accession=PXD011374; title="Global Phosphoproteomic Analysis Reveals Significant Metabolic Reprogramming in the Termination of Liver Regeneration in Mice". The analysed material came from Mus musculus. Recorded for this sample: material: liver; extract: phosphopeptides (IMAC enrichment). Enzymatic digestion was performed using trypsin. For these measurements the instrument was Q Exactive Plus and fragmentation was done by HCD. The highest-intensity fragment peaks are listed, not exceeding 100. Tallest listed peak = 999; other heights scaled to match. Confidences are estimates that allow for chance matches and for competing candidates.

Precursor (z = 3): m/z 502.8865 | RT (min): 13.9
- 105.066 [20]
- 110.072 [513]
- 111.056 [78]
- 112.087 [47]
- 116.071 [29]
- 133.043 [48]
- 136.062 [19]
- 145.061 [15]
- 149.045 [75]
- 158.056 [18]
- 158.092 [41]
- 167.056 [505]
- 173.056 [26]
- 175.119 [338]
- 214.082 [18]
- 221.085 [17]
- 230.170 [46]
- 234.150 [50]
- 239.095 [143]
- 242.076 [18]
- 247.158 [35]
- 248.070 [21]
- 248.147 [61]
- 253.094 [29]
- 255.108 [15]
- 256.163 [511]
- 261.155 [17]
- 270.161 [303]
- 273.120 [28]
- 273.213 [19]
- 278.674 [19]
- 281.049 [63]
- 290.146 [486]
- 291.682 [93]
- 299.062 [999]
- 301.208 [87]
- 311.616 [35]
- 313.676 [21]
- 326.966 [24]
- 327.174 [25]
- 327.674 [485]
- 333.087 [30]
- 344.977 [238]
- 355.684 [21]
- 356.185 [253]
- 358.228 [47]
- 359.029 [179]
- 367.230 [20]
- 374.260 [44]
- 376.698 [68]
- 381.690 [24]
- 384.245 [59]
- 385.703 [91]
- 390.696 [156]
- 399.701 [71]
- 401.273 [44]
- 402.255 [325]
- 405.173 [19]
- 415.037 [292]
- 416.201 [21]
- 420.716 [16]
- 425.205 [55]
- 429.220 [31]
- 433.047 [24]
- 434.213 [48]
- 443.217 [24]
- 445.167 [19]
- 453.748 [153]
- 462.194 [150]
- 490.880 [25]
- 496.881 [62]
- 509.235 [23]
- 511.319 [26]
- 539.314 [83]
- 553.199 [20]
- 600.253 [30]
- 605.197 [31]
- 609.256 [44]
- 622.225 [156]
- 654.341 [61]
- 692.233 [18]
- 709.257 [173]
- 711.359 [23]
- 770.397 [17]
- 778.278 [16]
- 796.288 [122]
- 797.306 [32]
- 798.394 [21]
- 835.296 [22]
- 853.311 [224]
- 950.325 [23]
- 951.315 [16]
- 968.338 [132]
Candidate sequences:
* [+229.1629]-ATHDGSSC[+57.0215]GDDR, confident
Error: +0.6 ppm
Cleavages seen: 11 of 11
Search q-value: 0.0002
Protein: Lysosome-associated membrane glycoprotein 2 (Lamp2, P17047)
Location: 68-79
Protein's organism: Mus musculus
Precursor neutral mass: 1505.638 Da
Order not shown by the fragments: none
Fragment ions:
  175.119 y1 +R
  290.146 y2 +D
  405.173 y3 +D
  462.194 y4 +G
  622.225 y5 +C[+57.0215]
  311.616 y5(2+)
  709.257 y6 +S
  796.288 y7 +S
  853.311 y8 +G
  968.338 y9 +D
  553.199 y10(2+) +H
  301.208 b1 +[+229.1629]-A
  402.255 b2 +T
  539.314 b3 +H
  270.161 b3(2+)
  654.341 b4 +D
  327.674 b4(2+)
  711.359 b5 +G
  356.185 b5(2+)
  798.394 b6 +S
  399.701 b6(2+)
  443.217 b7(2+) +S
  609.256 b10(2+) +C[+57.0215]GD
  158.092 y1-NH3
  273.120 y2-NH3
  445.167 y4-NH3
  605.197 y5-NH3
  692.233 y6-NH3
  778.278 y7-H2O
  835.296 y8-H2O
  950.325 y9-H2O
  951.315 y9-NH3
  384.245 b2-H2O
  261.155 b3-H2O(2+)
  390.696 b6-H2O(2+)
  434.213 b7-H2O(2+)
  600.253 b10-H2O(2+)
  273.213 a1
  374.260 a2
  511.319 a3
  770.397 a6
  496.881 prec-H2O(3+)
  145.061 int GS
  173.056 int DG
  248.070 int SC[+57.0215]
  253.094 int HD
  333.087 int C[+57.0215]GD
  110.072 H immonium
  112.087 R-NH3 immonium
  133.043 C(cam) immonium
  230.170 cleaved tag